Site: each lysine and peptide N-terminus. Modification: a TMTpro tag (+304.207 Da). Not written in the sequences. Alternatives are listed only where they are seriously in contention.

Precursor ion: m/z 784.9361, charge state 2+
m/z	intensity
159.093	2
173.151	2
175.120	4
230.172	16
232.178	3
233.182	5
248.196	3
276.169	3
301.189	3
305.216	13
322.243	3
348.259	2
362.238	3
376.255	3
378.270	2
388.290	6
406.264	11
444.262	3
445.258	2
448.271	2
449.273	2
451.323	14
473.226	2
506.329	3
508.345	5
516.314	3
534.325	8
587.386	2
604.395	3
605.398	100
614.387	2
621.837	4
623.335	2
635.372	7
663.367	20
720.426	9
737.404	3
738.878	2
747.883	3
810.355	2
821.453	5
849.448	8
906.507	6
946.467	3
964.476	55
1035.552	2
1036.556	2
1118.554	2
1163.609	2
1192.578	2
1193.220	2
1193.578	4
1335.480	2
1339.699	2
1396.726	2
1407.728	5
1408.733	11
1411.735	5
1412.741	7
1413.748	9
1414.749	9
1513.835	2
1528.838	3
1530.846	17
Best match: TQEWDPGK
Conf.: 99%
Mods: only the fixed ones
Molecular formula: C58[13C]14H111N13[15N]4O21
Calculated monoisotopic mass: 1567.8492 Da
Explained intensity: 63%
Backbone bonds with an ion: 7 of 7
Source protein: Teneurin-1 (Tenm1, Q9WTS4)
Location: 2472-2479
Observed mass: 1567.858 Da
Marked peaks:
605.398 y3
964.476 b5
663.367 b3
451.323 y1
305.216 intact tag
406.264 b1
720.426 y4
534.325 b2
849.448 b4
635.372 a3
906.507 y5
821.453 a4
508.345 y2
946.467 b5-H2O
506.329 a2
516.314 b2-H2O
1036.556 y6+i
1035.552 y6
1118.554 b7
1163.609 y7
587.386 y3-H2O
378.270 a1
159.093 immonium W

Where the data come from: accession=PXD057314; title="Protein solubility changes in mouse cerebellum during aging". Organism: Mus musculus. Sample conditions: run type: fraction series; material: cerebellum; fraction: 64. The proteins were cleaved with trypsin. MS instrument: Orbitrap Exploris 480 | fragmentation: HCD.